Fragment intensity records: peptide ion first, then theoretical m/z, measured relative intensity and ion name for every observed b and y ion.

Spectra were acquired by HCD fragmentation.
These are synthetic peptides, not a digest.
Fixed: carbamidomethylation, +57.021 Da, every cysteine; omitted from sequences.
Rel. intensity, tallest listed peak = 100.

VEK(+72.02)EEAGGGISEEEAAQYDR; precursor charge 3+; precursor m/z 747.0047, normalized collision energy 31
[175.119 100] (y1)
[229.118 9] (b2)
[290.146 25] (y2)
[344.163 1] (b5^2)
[362.175 3] (y6^2)
[379.682 3] (b6^2)
[408.193 1] (b7^2)
[429.234 28] (b3)
[436.703 9] (b8^2)
[453.209 46] (y3)
[465.214 9] (b9^2)
[521.756 3] (b10^2)
[558.277 11] (b4)
[565.272 10] (b11^2)
[581.268 39] (y4)
[652.305 74] (y5)
[684.307 12] (y12^2)
[687.320 19] (b5)
[694.315 8] (b13^2)
[723.342 84] (y6)
[758.357 14] (b6)
[794.355 3] (b15^2)
[815.378 8] (b7)
[852.385 65] (y7)
[872.400 10] (b8)
[905.890 1] (y17^2)
[929.421 53] (b9)
[981.427 56] (y8)
[1005.948 1] (y18^2)
[1042.505 15] (b10)
[1110.470 22] (y9)
[1129.537 1] (b11)
[1197.502 43] (y10)
[1310.586 2] (y11)
[1367.607 3] (y12)

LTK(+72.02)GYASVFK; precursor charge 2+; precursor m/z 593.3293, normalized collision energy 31
[147.113 58] (y1)
[215.139 33] (b2)
[294.181 43] (y2)
[393.250 13] (y3)
[397.208 2] (b7^2)
[472.277 7] (b4)
[480.282 22] (y4)
[486.263 24] (y8^2)
[520.277 3] (b9^2)
[536.787 25] (y9^2)
[551.319 16] (y5)
[706.377 1] (b6)
[714.382 14] (y6)
[771.404 100] (y7)
[793.409 1] (b7)
[971.520 49] (y8)
[1039.546 3] (b9)
[1072.567 18] (y9)

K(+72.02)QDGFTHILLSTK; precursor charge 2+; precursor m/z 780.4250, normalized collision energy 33
[147.113 62] (y1)
[248.160 55] (y2)
[329.182 73] (b2)
[335.193 100] (y3)
[443.706 18] (b7^2)
[444.209 38] (b3)
[448.277 45] (y4)
[500.248 21] (b8^2)
[556.790 12] (b9^2)
[558.824 8] (y10^2)
[561.361 76] (y5)
[674.445 33] (y6)
[680.367 10] (y12^2)
[749.346 10] (b6)
[811.504 25] (y7)
[886.405 35] (b7)
[912.551 51] (y8)
[999.489 44] (b8)
[1059.620 11] (y9)
[1112.573 49] (b9)
[1116.641 51] (y10)
[1225.658 27] (b10)
[1231.668 100] (y11)
[1312.690 9] (b11)
[1359.727 23] (y12)

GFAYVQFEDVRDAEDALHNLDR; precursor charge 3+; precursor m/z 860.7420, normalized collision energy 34
[175.119 68] (y1)
[205.097 90] (b2)
[276.134 100] (b3)
[327.670 8] (y5^2)
[439.198 14] (b4)
[517.273 14] (y4)
[654.332 22] (y5)
[762.382 87] (y13^2)
[819.895 11] (y14^2)
[838.453 51] (y7)
[884.416 20] (y15^2)
[953.480 12] (y8)
[957.951 64] (y16^2)
[1021.980 93] (y17^2)
[1071.514 91] (y18^2)
[1082.522 5] (y9)
[1153.046 48] (y19^2)
[1153.560 76] (y10)
[1188.564 48] (y20^2)
[1268.587 8] (y11)

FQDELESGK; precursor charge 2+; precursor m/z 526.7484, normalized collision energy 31
[147.113 11] (y1)
[204.134 11] (y2)
[276.134 33] (b2)
[291.166 45] (y3)
[391.161 5] (b3)
[420.209 22] (y4)
[453.214 2] (y8^2)
[520.204 1] (b4)
[533.293 18] (y5)
[633.288 2] (b5)
[662.336 17] (y6)
[762.330 1] (b6)
[777.362 100] (y7)
[849.362 1] (b7)
[905.421 18] (y8)

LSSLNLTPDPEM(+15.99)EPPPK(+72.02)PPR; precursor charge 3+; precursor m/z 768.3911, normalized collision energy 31
[175.119 63] (y1)
[201.123 31] (b2)
[272.172 13] (y2)
[288.155 8] (b3)
[333.700 3] (y5^2)
[369.224 100] (y3)
[382.227 84] (y6^2)
[401.239 3] (b4)
[430.753 95] (y7^2)
[515.282 10] (b5)
[628.366 19] (b6)
[666.393 48] (y5)
[729.414 2] (b7)
[739.353 6] (y12^2)
[763.446 71] (y6)
[787.880 7] (y13^2)
[826.467 1] (b8)
[838.403 37] (y14^2)
[860.499 100] (y7)
[989.541 16] (y8)
[1016.501 1] (b18^2)
[1136.577 12] (y9)
[1167.589 5] (b11)